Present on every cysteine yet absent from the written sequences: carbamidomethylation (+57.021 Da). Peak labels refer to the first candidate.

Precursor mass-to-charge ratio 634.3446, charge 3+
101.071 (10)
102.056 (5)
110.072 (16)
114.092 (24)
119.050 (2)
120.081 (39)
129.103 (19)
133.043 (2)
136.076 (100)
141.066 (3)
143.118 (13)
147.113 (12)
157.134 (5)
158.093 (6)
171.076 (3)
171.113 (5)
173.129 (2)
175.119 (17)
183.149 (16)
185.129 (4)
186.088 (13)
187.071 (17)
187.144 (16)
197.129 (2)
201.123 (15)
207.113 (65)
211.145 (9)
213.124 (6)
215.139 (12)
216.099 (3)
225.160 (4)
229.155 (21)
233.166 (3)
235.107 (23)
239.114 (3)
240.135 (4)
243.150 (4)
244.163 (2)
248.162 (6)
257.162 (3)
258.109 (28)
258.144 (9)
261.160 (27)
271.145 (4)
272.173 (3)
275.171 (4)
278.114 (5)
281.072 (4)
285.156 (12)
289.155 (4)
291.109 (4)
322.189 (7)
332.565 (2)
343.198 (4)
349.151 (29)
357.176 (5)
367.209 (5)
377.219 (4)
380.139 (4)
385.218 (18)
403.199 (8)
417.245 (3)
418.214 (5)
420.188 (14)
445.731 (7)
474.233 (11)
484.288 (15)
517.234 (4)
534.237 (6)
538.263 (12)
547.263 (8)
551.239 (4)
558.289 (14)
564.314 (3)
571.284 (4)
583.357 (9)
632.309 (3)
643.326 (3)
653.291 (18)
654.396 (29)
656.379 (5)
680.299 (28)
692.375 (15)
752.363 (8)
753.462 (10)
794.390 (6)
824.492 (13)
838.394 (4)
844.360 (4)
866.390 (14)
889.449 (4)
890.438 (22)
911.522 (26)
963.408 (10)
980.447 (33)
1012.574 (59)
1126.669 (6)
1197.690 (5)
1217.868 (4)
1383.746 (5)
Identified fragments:
147.113 y1 +K
248.162 y2 +T
385.218 y3 +H
484.288 y4 +V
583.357 y5 +V
654.396 y6 +A
753.462 y7 +V
824.492 y8 +A
911.522 y9 +S
1012.574 y10 +T
235.107 b2 +AY
349.151 b3 +N
420.188 b4 +A
889.449 b9
129.103 y1-H2O
367.209 y3-H2O
207.113 a2
240.135 int. SAV-H2O
258.109 int. GEA
258.144 int. SAV
285.156 int. NAV
357.176 int. AVGE
102.056 imm. E
110.072 imm. H
136.076 imm. Y
Proposed sequence: AYNAVGEAITSAVAVVHTK
Probability correct: 99%
PTMs: none; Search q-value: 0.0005; From protein: Titin (sls, Q9I7U4); Residues: 1634-1652; Residues the ladder does not order: A1-Y2, V5-I9

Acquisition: The specimen is from Drosophila melanogaster. Recorded for this sample: strain: w1118; material: sperm from seminal vesicles; time: 7 days old; medium: cornmeal medium. The proteins underwent trypsin digestion. Instrument: Q Exactive.